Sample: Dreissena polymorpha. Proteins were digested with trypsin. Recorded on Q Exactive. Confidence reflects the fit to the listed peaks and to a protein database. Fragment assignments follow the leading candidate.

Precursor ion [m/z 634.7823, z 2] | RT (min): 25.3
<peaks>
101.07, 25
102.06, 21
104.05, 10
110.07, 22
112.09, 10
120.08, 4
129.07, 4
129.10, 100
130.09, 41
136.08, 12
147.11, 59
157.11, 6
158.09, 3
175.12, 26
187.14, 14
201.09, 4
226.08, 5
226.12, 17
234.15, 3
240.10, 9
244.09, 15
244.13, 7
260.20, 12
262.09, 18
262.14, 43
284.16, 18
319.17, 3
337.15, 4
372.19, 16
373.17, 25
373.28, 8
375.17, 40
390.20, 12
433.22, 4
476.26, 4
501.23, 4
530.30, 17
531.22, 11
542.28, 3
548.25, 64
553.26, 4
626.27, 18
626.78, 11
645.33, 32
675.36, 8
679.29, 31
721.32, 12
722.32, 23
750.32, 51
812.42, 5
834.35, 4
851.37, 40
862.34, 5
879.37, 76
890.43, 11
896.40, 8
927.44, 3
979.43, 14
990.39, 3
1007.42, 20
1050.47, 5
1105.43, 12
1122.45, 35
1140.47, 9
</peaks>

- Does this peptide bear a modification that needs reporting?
  None to report.

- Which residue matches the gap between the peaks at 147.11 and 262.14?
  Taking the difference yields 115.03, in agreement with aspartate (D), residue mass 115.03.

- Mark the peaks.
  m/z 101.07: Imm-Q
m/z 102.06: Imm-E
m/z 104.05: Imm-M
m/z 112.09: Imm-R-NH3
m/z 120.08: Imm-F
m/z 129.10: y1-H2O
m/z 130.09: y1-NH3
m/z 147.11: y1
m/z 201.09: int. AE
m/z 244.09: int. QD
m/z 244.13: y2-H2O
m/z 262.14: y2
m/z 372.19: y3-H2O
m/z 373.17: y3-NH3
m/z 390.20: y3
m/z 433.22: b3
m/z 501.23: y4-H2O
m/z 531.22: b4-NH3
m/z 548.25: b4
m/z 626.27: prec-NH3 2+
m/z 679.29: b5
m/z 721.32: y6
m/z 722.32: a6
m/z 750.32: b6
m/z 851.37: a7
m/z 862.34: b7-NH3
m/z 879.37: b7
m/z 979.43: a8
m/z 990.39: b8-NH3
m/z 1007.42: b8
m/z 1105.43: b9-NH3
m/z 1122.45: b9

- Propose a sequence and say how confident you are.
  RFEDMAEQDK
Match probability: 99%

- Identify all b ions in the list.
  b3, b4, b5, b6, b7, b8 and b9.

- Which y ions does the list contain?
  y1, y2, y3 and y6.

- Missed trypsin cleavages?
  1 skipped, after R1.

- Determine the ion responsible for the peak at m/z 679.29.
  The peak at m/z 679.29 is assigned to b5, which represents the first 5 residues (RFEDM), charge 1+.